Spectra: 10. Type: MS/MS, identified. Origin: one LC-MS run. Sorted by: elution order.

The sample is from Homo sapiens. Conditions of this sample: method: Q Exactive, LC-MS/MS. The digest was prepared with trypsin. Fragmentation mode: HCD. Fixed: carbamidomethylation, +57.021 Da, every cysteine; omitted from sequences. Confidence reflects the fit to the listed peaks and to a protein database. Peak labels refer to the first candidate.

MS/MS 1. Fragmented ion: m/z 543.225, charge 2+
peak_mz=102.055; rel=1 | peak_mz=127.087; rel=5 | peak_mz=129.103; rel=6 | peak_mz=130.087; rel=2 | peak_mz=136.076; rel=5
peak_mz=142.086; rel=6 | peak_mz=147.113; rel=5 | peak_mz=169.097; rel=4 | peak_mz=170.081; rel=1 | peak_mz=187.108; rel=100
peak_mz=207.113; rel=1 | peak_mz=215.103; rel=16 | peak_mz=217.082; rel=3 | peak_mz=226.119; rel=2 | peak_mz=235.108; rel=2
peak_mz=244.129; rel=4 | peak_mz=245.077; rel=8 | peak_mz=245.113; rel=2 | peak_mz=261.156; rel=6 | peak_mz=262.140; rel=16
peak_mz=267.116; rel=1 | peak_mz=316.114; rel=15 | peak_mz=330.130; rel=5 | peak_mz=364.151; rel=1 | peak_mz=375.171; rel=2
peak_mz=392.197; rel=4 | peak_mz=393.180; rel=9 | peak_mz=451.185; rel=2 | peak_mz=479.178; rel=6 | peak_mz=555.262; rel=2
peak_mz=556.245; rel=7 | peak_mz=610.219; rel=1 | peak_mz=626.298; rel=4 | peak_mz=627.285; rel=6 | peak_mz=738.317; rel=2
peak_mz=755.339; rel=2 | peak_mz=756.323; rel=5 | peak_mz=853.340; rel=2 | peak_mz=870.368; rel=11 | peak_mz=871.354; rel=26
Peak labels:
  102.055 imm(E)
  129.103 y1-H2O
  130.087 y1-NH3
  136.076 imm(Y)
  147.113 y1
  187.108 a2
  207.113 int. AY-CO
  215.103 b2
  217.082 int. DE-CO
  235.108 int. AY
  244.129 y2-H2O
  245.077 int. DE
  245.113 y2-NH3
  262.140 y2
  316.114 int. DEA
  330.130 b3
  364.151 int. EAY
  375.171 y3-H2O
  393.180 y3
  479.178 int. DEAY
  556.245 y4
  627.285 y5
  738.317 y6-H2O
  756.323 y6
  853.340 y7-H2O
  871.354 y7
Leading candidate: DVDEAYMN(+0.98)K
Certainty: 0.99
Runners-up: none found
Modifications: deamidation on N8

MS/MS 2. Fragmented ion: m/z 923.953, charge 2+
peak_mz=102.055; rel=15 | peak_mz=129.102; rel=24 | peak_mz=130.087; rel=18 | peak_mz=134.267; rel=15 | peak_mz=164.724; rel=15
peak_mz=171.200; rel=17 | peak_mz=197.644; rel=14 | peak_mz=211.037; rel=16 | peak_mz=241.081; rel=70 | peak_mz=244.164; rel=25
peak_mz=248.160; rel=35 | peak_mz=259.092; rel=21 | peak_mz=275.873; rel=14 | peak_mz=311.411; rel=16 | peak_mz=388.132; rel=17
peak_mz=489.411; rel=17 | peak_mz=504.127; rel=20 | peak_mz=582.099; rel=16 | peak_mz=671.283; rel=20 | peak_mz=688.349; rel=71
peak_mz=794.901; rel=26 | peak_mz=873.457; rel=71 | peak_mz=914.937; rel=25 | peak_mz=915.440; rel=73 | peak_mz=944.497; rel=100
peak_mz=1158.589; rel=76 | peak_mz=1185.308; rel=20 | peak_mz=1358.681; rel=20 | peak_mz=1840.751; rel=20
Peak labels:
  102.055 a1
  129.102 y1-H2O
  130.087 y1-NH3
  241.081 b2-H2O
  248.160 y2
  259.092 b2
  388.132 b3
  671.283 b6-H2O
  688.349 y6
  794.901 y15^2
  873.457 y8
  914.937 precursor-H2O^2
  915.440 precursor-NH3^2
  944.497 y9
  1158.589 y11
  1358.681 y13
Leading candidate: EEETSIDVAGKPN(+0.98)EVTK
Certainty: 0.90
Runners-up: none found
Modifications: deamidation on N13

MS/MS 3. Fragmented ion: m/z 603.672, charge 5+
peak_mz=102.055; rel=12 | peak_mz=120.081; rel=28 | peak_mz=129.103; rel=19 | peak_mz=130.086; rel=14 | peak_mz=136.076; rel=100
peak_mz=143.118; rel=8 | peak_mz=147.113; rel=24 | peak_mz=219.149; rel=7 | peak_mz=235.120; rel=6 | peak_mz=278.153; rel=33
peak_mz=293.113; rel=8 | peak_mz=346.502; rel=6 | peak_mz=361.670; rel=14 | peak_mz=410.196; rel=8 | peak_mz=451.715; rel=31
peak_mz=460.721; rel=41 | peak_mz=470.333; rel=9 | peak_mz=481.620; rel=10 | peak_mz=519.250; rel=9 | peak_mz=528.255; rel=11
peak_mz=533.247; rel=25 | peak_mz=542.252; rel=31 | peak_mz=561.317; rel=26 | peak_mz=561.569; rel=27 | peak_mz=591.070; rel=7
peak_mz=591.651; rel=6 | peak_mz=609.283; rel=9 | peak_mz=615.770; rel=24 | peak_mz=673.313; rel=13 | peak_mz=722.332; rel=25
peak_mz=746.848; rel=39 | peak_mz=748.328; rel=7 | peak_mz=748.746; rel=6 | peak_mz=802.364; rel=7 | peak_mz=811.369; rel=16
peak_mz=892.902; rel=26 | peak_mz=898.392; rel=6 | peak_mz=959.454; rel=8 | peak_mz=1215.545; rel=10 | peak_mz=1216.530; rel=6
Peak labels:
  102.055 imm(E)
  120.081 imm(F)
  129.103 y1-H2O
  130.086 y1-NH3
  136.076 imm(Y)
  147.113 y1
  278.153 y2
  293.113 int. YE
  361.670 b7^2
  410.196 b8^2
  451.715 b9-H2O^2
  460.721 b9^2
  533.247 b10-H2O^2
  542.252 b10^2
  609.283 y10^2
  615.770 b11^2
  673.313 y11^2
  722.332 b7
  746.848 y12^2
  802.364 b8-NH3
  811.369 y13^2
  892.902 y14^2
  898.392 y8
  1215.545 b20-H2O^2
Leading candidate: NHRDAGAPTYM(+15.99)YEFQYRPSFSSDMK
Certainty: 0.99
Runners-up: none found
Modifications: oxidation on M11

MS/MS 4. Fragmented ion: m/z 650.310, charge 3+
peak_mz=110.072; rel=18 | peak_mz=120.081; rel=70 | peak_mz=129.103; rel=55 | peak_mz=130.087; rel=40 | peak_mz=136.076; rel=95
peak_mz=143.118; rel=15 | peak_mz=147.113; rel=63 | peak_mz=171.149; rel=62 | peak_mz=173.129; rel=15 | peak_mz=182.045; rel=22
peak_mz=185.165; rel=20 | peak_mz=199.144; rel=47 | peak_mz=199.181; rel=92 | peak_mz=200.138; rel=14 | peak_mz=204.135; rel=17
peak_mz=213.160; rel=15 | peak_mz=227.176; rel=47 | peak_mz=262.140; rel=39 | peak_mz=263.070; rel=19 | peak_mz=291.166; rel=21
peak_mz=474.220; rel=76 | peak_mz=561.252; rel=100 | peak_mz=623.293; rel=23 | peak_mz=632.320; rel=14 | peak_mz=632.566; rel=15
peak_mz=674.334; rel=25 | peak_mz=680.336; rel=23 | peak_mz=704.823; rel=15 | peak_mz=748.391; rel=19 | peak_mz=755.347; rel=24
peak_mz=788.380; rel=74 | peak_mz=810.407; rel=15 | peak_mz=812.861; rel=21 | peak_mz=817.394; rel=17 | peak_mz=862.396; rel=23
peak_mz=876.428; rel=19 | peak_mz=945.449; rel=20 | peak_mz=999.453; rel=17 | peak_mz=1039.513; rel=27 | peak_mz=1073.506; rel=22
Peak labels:
  120.081 imm(F)
  129.103 y1-H2O
  130.087 y1-NH3
  147.113 y1
  171.149 a2
  199.144 b2
  262.140 y2
  474.220 y4
  561.252 y5
  674.334 y6
  788.380 y7
  1073.506 y10
Leading candidate: VVAEGFDSAN(+0.98)GINISPDDK
Certainty: 0.90
Runners-up: none found
Modifications: deamidation on N10

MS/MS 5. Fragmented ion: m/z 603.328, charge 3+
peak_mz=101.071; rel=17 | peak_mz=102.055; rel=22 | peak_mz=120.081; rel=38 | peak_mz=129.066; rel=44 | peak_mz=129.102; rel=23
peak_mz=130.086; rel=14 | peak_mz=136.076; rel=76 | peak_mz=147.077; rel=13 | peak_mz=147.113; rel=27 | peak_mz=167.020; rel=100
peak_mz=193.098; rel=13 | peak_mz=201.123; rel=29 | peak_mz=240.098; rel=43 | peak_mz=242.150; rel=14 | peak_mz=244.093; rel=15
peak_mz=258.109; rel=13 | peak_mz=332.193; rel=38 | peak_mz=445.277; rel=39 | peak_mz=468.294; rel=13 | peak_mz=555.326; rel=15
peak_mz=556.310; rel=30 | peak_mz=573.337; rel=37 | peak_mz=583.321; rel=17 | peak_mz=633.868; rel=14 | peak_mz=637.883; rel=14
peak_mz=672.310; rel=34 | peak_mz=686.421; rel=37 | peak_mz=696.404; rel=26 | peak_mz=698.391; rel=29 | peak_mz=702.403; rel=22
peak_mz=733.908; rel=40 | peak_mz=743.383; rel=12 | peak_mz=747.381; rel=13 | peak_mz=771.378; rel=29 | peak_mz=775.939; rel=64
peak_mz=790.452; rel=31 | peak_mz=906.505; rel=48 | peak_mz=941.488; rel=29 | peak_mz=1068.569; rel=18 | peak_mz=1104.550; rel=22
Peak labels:
  101.071 imm(Q)
  102.055 a1
  120.081 imm(F)
  129.102 y1-H2O
  130.086 y1-NH3
  136.076 imm(Y)
  147.113 y1
  240.098 b2-H2O
  242.150 int. IQ
  258.109 b2
  332.193 y3
  445.277 y4
  556.310 y5-NH3
  573.337 y5
  637.883 y11^2
  672.310 b5-H2O
  686.421 y6
  702.403 y12^2
  771.378 b6-H2O
  775.939 y13^2
  906.505 y8
  941.488 b8-H2O
  1104.550 b9-H2O
Leading candidate: EQFERVLGYIQLGQK
Certainty: 0.99
Runners-up: none found
Modifications: none

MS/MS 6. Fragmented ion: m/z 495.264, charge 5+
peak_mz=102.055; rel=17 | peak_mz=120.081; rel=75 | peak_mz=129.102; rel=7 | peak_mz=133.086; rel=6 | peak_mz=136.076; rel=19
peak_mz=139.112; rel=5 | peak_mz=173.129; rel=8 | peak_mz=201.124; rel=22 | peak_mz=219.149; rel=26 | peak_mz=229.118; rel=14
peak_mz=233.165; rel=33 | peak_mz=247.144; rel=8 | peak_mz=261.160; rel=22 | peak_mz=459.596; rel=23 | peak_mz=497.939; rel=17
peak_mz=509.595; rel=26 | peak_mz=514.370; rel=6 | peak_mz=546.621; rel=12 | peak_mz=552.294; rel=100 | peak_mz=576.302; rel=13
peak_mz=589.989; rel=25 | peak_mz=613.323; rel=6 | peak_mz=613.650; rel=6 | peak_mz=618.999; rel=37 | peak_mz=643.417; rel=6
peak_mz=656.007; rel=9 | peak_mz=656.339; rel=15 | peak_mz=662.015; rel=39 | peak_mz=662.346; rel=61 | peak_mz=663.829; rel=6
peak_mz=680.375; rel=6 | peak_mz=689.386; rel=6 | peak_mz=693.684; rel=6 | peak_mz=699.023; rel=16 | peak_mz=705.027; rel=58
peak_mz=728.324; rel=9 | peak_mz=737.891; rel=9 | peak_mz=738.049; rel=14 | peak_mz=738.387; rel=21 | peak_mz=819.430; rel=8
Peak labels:
  102.055 imm(E)
  120.081 imm(F)
  129.102 y1-H2O
  136.076 imm(Y)
  201.124 y2-NH3
  219.149 int. FV-CO
  229.118 int. VE
  233.165 a2
  247.144 int. FV
  261.160 b2
  459.596 y11^3
  497.939 y12^3
  552.294 y13^3
  589.989 y14^3
  618.999 y15^3
  662.015 y16^3
  662.346 y16^3+i
  680.375 y11-NH3^2
  705.027 y17^3
  737.891 y12-NH3^2
  738.049 y18^3
  738.387 y18^3+i
  819.430 y13-NH3^2
Leading candidate: IFVEESIYDEFVRRSVERAK
Certainty: 0.90
Runners-up: none found
Modifications: none

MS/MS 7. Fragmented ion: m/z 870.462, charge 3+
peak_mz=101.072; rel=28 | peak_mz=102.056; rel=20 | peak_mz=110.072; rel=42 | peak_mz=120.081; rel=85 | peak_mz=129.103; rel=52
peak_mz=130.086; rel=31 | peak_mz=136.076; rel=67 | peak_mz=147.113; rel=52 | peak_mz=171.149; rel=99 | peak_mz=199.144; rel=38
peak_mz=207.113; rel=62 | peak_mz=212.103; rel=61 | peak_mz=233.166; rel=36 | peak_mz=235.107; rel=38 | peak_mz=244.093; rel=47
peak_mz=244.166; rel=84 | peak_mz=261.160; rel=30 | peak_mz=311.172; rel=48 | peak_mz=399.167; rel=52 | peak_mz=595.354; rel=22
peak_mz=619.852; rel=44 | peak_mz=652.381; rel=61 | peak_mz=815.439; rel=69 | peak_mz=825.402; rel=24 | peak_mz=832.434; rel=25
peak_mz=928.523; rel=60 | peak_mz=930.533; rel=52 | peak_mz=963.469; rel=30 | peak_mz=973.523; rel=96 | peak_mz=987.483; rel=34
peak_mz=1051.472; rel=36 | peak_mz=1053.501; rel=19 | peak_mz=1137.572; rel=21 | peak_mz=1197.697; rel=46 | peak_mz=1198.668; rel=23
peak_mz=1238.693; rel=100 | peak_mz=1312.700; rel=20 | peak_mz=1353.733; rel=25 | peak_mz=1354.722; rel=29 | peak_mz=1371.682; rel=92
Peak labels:
  101.072 imm(Q)
  110.072 imm(H)
  129.103 y1-H2O
  130.086 y1-NH3
  136.076 imm(Y)
  147.113 y1
  207.113 a2
  212.103 int. NP
  235.107 b2
  311.172 int. PNV
  399.167 int. PWD
  595.354 y5
  619.852 y11^2
  652.381 y6
  815.439 y7
  832.434 b15-H2O^2
  928.523 y8
  973.523 b9
  1238.693 y11
  1353.733 y12
  1371.682 b12
Leading candidate: AYAQIRVGNPWDPNVLYGPLHTK
Certainty: 0.90
Runners-up: none found
Modifications: none

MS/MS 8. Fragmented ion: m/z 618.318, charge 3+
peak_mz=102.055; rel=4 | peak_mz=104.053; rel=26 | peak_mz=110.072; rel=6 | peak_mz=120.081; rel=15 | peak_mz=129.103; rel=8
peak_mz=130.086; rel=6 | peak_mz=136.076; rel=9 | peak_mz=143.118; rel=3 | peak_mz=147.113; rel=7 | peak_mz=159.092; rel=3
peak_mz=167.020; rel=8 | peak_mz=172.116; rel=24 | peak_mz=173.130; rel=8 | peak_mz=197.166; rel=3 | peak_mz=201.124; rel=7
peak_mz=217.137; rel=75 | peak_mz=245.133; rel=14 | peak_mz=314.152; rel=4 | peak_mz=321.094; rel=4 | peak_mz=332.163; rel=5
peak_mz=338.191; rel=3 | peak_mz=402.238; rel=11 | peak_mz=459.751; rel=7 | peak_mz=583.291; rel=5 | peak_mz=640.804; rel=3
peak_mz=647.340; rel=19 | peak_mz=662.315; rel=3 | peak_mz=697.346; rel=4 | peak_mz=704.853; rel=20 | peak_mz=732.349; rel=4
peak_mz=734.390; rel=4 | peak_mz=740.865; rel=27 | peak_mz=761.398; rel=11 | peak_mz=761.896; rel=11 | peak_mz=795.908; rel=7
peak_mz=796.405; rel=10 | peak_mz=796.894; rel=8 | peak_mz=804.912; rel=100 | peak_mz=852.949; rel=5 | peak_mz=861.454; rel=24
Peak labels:
  104.053 imm(M)
  120.081 imm(F)
  129.103 y1-H2O
  130.086 y1-NH3
  147.113 y1
  173.130 int. LS-CO
  201.124 int. LS
  217.137 a2
  245.133 b2
  314.152 b3-H2O
  332.163 b3
  402.238 y6^2
  459.751 y7^2
  647.340 y10^2
  704.853 y11^2
  761.398 y12^2
  761.896 y12^2+i
  795.908 y13-H2O^2
  796.405 y13-NH3^2
  796.894 b13^2
  804.912 y13^2
  861.454 y14^2
Leading candidate: MLSLDFLDDVRRMNK
Certainty: 0.99
Runners-up: none found
Modifications: none

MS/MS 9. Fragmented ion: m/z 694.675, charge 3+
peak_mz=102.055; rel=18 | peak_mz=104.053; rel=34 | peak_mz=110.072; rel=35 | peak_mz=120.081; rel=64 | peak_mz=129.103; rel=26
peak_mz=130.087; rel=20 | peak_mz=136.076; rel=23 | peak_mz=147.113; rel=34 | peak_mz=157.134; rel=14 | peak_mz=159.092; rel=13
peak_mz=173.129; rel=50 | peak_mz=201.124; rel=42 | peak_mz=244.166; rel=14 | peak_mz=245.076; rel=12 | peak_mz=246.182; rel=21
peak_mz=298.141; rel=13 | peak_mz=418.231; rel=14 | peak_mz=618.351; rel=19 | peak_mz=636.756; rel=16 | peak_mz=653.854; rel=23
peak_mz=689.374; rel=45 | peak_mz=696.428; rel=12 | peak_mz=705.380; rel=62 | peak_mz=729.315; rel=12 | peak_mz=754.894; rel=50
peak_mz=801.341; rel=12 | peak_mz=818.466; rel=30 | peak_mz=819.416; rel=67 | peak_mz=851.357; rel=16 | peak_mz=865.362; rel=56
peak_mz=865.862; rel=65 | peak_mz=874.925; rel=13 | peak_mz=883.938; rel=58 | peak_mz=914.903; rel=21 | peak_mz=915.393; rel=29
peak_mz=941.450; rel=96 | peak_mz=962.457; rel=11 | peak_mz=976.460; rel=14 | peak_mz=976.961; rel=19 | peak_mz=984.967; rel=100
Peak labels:
  102.055 imm(E)
  104.053 imm(M)
  120.081 imm(F)
  159.092 imm(W)
  173.129 a2
  201.124 b2
  245.076 int. DE
  298.141 b3-H2O
  653.854 y10^2
  689.374 y11^2
  754.894 y12^2
  819.416 y13^2
  874.925 y14-H2O^2
  883.938 y14^2
  941.450 y15^2
  962.457 y7-NH3
  976.460 y16-NH3^2
  976.961 y16-NH3^2+i
  984.967 y16^2
Leading candidate: LSDEEMATILSFNRNWR
Certainty: 0.90
Runners-up: none found
Modifications: none

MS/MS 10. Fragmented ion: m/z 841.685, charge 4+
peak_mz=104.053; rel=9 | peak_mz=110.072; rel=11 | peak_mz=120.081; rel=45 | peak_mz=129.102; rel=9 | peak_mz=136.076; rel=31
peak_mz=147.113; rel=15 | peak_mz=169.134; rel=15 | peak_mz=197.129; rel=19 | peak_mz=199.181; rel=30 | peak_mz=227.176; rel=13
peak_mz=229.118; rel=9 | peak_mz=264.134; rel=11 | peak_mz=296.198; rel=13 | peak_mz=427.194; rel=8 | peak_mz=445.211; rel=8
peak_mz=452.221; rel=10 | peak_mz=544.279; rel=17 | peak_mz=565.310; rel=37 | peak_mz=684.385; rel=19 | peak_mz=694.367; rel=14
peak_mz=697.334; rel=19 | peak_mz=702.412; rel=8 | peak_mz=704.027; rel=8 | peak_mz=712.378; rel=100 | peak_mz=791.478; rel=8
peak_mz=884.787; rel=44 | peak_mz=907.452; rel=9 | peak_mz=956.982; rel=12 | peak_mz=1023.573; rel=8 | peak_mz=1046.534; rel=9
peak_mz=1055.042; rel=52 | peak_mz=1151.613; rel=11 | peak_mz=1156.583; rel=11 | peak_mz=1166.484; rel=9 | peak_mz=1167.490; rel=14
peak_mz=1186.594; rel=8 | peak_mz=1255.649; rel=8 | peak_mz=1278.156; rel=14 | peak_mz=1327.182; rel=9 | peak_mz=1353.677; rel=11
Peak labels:
  104.053 imm(M)
  110.072 imm(H)
  120.081 imm(F)
  129.102 y1-H2O
  136.076 imm(Y)
  147.113 y1
  169.134 int. VP-CO
  197.129 int. VP
  199.181 int. LL-CO
  227.176 int. LL
  296.198 int. VPV
  445.211 int. PPSY
  452.221 b5
  544.279 int. PPSYV
  565.310 b6
  684.385 a7
  694.367 b7-H2O
  712.378 b7
  791.478 y6
  884.787 y23^3
  907.452 y15^2
  956.982 y16^2
  1023.573 y8
  1046.534 y18-NH3^2
  1055.042 y18^2
  1156.583 b11
  1255.649 b12
  1278.156 y22^2
  1353.677 y11
Leading candidate: HSGGLLFPPSYVPVVMSELSDQMTFIERVK
Certainty: 0.90
Runners-up: none found
Modifications: none